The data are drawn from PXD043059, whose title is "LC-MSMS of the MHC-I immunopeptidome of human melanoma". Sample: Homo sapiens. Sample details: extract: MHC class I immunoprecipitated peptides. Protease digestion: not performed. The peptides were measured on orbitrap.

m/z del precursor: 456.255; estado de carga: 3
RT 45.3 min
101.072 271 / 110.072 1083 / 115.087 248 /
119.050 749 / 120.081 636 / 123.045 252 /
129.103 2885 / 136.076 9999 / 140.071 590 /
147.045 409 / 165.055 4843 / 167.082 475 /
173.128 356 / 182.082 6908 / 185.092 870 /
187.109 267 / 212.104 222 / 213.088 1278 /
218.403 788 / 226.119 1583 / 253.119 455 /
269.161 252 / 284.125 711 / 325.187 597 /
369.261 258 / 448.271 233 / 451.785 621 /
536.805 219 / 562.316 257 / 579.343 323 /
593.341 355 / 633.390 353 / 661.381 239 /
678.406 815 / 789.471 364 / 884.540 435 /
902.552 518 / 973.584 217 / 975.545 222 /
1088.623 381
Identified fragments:
ion	m/z
y(1)+	182.082
y(2)+	253.119
b(3)+	448.271
b(4)+	562.316
b(5)+	661.381
b(6)+	789.471
b(7)+	902.552
b(7)++	451.785
b(10)++	593.341
b(7)-H2O+	884.540
a(5)+	633.390
int(PD-CO)	185.092
int(PD)	213.088
int(PDA)	284.125
imm(Y)	136.076
Likeliest peptide: RYKNVKLPDAY [99%]
Formula: C63H99N17O17 | Explained intensity: 55% | Backbone bonds with an ion: 7 of 10 | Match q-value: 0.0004 | Protein: Glucose-6-phosphate 1-dehydrogenase (G6PD, P11413) | Position in protein: 427-437 | Species: Homo sapiens | Observed mass: 1365.743 Da | Order not shown by the fragments: R1-K3, P8-D9